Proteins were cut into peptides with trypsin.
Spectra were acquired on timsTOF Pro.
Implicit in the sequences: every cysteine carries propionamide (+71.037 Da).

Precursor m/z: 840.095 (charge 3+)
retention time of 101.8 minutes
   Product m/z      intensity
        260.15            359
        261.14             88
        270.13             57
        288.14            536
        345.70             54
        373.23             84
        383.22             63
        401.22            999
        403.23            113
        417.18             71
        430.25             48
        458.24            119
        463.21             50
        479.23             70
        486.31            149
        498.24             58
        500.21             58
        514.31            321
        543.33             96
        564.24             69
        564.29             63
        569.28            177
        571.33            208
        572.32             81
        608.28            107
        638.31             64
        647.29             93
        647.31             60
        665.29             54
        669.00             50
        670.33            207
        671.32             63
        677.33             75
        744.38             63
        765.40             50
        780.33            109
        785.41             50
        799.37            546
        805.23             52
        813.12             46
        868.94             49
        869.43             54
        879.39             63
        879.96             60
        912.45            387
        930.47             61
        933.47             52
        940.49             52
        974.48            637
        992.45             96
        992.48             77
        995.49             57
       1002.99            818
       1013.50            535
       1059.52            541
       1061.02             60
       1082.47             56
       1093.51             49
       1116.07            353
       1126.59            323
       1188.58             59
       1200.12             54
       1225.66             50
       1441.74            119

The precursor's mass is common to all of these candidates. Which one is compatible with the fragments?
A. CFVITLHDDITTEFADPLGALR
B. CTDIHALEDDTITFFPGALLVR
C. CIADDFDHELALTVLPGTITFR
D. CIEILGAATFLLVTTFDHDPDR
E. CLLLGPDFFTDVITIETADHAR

E (CLLLGPDFFTDVITIETADHAR). Series b and y, matched ions: 1 for A, 0 for B, 2 for C, 3 for D and 19 for E.

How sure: confident
Ion assignments:
y3 383.22
y4 498.24
y5 569.28
y6 670.33
y7 799.37
y8 912.45
y9 1013.50
y10 1126.59
y11 1225.66
y13 1441.74
y17^2 974.48
y18^2 1002.99
y19^2 1059.52
y20^2 1116.07
y20^3 744.38
b2 288.14
b3 401.22
b4 514.31
b5 571.33
b8 930.47
y9-18 995.49
b7-18 765.40
a2 260.15
a3 373.23
a4 486.31
a5 543.33